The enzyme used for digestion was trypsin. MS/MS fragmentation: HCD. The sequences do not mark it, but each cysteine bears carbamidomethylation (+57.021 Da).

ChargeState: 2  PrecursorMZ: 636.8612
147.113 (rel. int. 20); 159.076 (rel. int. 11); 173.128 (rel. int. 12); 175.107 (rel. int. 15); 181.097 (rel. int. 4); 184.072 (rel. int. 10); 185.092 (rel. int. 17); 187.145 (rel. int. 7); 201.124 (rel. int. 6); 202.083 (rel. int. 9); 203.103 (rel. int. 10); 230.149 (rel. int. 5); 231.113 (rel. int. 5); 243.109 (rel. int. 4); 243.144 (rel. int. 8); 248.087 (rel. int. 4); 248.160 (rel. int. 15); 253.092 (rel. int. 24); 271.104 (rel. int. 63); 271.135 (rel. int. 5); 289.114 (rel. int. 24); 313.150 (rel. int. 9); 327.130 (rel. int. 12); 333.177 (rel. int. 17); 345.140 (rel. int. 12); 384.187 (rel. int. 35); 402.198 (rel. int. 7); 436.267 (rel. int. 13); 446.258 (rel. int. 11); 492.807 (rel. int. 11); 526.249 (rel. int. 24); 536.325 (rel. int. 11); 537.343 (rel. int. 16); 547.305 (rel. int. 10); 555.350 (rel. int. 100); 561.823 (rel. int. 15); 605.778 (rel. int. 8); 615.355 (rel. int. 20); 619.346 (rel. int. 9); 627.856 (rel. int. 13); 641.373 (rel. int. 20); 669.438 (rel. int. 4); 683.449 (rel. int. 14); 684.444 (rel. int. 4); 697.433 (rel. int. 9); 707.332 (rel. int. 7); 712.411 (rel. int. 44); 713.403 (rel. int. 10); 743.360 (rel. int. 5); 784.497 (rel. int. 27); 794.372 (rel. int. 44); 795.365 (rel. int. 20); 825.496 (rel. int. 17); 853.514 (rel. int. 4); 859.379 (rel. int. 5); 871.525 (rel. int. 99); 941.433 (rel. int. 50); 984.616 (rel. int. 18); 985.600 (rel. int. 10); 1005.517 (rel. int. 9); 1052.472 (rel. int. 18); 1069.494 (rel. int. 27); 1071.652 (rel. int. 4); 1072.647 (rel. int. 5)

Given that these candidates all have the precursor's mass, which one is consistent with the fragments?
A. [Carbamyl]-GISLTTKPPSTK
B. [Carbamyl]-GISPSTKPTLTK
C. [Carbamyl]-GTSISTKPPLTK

Option C.

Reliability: 0.99
Annotation:
147.113: y1
173.128: internal SI-CO
184.072: b2-H2O
201.124: internal SI
202.083: b2
230.149: y2-H2O
248.160: y2
271.104: b3-H2O
289.114: b3
384.187: b4-H2O
402.198: b4
436.267: y8++
492.807: y9++
536.325: y10++
537.343: y5-H2O
555.350: y5
627.856: parent-H2O++
683.449: y6
784.497: y7
853.514: y8-H2O
871.525: y8
984.616: y9
1071.652: y10
1072.647: y10 isotope